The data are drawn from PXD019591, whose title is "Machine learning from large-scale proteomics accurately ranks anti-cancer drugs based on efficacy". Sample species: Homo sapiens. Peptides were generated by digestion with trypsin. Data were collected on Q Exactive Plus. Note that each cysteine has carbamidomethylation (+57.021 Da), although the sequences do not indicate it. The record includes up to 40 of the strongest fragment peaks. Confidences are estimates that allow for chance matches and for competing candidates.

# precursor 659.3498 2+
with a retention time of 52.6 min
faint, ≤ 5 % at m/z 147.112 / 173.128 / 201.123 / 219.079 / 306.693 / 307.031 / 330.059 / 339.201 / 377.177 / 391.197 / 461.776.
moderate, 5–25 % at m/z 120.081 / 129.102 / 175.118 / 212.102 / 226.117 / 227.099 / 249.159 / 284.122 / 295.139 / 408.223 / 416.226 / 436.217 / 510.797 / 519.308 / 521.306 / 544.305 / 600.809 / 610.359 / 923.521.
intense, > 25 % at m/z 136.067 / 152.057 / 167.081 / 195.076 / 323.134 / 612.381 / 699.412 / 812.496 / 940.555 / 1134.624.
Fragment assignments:
173.128	LS-CO internal
175.118	y1
201.123	LS internal
226.117	PQ internal
306.693	y5^2
339.201	PQL internal
408.223	b4-H3PO4
461.776	y8-H2O^2
510.797	y9-NH3^2
519.308	y9^2
521.306	b5-H3PO4
610.359	p-H3PO4^2
612.381	y5
699.412	y6
812.496	y7
923.521	y8-NH3
940.555	y8
Best hit: LS[+79.9663]PQLSPQLVR
How sure: firm, 99%
Could also be: n/a
Modifications: phosphorylation on S2; Calculated monoisotopic mass: 1316.6854 Da; Precursor error: -0.2 ppm; Matched intensity: 53%; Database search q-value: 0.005; Source protein: DNA-binding protein SATB2 (SATB2, Q9UPW6); Position in protein: 298-308; Taxon: Homo sapiens; Observed mass: 1316.685 Da; Specificity: one end was not made by the enzyme; Stretches of unproven order: L1-S2, P7-V10